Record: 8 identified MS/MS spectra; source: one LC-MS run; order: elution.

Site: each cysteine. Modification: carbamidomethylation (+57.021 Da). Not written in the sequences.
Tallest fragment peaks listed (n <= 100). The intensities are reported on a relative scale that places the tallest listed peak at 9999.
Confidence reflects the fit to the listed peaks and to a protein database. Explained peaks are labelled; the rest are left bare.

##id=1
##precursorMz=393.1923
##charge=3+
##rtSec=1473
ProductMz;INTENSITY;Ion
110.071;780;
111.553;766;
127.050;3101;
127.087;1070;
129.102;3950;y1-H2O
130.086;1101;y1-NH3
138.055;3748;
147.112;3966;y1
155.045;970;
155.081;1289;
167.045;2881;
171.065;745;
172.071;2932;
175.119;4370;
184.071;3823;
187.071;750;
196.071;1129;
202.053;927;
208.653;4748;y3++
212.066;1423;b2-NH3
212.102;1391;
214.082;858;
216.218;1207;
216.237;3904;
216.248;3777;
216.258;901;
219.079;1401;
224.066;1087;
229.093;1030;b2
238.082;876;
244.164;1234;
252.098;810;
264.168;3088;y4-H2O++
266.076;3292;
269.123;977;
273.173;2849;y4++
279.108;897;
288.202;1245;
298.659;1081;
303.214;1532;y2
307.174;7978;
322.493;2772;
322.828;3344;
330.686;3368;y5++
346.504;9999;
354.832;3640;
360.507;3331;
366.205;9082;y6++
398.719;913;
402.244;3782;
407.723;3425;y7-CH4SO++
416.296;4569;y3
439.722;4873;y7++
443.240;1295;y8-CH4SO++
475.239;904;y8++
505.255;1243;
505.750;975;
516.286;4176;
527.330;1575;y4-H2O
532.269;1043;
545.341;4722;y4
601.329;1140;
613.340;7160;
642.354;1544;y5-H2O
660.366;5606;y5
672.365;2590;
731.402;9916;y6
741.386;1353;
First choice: NNAM[Oxidation]ADEIRK, very high
Chemical formula: C46H80N16O18S

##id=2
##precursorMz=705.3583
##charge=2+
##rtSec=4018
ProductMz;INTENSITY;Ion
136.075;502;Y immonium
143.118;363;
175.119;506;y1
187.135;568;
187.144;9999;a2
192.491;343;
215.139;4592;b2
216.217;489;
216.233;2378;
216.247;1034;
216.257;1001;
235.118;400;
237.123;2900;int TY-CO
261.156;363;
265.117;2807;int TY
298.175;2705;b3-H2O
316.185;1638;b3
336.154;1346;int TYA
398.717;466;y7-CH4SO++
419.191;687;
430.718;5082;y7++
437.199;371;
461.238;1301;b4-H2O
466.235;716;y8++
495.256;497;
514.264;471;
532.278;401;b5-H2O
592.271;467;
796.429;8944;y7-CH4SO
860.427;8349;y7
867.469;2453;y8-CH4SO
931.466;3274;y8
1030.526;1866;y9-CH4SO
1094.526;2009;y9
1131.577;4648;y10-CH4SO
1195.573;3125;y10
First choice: TITYAPM[Oxidation]QEIAR, high
Chemical formula: C61H100N16O20S

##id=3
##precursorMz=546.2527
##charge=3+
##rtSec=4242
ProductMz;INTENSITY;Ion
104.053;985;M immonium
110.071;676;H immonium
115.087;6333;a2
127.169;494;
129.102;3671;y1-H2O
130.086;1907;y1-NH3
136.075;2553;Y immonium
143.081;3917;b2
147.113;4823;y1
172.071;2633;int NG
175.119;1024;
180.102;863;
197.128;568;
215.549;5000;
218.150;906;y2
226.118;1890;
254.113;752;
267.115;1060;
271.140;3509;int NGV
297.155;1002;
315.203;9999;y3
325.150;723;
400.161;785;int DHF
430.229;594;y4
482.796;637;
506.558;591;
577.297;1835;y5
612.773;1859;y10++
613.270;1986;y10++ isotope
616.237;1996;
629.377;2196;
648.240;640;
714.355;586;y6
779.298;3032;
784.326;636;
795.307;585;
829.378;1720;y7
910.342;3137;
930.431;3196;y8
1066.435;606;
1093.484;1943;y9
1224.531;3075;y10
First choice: AANGVMYTDHFDPAK, very high
Chemical formula: C72H105N19O23S

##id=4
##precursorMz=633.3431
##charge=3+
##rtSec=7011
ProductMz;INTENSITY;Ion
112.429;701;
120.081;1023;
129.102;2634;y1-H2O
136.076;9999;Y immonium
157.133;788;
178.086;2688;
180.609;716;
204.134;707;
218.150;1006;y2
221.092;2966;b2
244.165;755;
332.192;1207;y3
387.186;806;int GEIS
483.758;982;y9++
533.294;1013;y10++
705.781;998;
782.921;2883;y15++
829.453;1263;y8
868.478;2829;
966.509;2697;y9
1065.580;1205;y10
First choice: YGLGEISIVHNGNLVNAK, high
Chemical formula: C84H136N24O26

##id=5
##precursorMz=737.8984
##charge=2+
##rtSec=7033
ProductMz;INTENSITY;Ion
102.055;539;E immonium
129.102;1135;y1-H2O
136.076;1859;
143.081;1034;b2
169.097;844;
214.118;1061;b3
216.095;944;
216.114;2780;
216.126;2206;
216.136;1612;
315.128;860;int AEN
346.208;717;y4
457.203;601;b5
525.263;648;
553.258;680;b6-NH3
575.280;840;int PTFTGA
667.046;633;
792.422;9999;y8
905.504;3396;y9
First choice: AAAENIIPTFTGAAK, high
Chemical formula: C66H107N17O21

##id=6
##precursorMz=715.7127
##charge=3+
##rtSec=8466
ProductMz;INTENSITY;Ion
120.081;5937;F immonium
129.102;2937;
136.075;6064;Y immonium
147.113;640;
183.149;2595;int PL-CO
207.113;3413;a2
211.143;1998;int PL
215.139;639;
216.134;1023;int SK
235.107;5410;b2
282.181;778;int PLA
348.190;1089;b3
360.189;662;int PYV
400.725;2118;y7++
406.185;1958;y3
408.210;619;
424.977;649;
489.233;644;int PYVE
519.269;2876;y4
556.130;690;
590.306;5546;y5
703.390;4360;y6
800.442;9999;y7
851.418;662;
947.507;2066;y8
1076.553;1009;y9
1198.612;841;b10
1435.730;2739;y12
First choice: YAIFSKPYVEFPLAIACR, very high
Chemical formula: C103H153N23O25S

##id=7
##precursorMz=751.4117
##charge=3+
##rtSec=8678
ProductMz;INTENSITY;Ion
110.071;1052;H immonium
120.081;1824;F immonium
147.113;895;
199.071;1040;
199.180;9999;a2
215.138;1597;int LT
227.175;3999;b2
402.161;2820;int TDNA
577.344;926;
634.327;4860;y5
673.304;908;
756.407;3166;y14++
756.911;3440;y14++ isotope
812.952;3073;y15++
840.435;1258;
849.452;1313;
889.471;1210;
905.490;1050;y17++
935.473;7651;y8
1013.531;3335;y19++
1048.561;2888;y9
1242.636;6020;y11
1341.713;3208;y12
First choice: LLTDNAIAVVGHIGLMPQFSR, high
Chemical formula: C101H166N28O28S

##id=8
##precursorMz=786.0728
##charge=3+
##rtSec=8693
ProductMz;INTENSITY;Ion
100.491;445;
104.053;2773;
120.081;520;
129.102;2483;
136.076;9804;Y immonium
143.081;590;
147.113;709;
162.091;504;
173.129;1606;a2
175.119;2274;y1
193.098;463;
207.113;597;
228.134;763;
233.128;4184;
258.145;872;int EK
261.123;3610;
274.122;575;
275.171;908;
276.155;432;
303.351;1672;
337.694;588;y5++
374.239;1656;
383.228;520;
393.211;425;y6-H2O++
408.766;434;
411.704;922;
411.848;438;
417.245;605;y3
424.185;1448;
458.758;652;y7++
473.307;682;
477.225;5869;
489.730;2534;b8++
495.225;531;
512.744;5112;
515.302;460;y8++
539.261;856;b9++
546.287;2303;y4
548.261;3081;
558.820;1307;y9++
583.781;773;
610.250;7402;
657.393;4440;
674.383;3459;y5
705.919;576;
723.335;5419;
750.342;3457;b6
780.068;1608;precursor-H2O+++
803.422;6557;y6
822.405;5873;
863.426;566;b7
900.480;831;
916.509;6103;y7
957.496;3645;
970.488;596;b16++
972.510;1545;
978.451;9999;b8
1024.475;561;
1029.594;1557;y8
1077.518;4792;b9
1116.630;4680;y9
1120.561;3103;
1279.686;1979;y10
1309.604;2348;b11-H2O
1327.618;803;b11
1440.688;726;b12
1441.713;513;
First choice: SLRDYDIDVYSIIEKELER, very high
Chemical formula: C104H166N26O36

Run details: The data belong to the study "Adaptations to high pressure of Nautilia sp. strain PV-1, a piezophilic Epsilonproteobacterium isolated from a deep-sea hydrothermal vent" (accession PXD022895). Sample origin: Nautilia sp. PV-1. Conditions of this sample: strain: PV-1; material: cells; genome: NZ_CP026530. Enzymatic digestion was performed using trypsin. Acquired on Q Exactive HF.